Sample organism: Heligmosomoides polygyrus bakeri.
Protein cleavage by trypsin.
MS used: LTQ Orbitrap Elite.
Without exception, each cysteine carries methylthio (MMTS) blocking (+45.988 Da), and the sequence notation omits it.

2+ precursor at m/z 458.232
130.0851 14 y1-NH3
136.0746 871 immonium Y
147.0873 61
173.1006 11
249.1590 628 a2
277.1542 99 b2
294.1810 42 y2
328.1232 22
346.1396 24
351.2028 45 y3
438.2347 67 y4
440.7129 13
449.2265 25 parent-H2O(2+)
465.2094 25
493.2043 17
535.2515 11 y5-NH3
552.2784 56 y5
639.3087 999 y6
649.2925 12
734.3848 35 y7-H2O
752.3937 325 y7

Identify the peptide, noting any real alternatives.
1) YLSNSGFK (confident)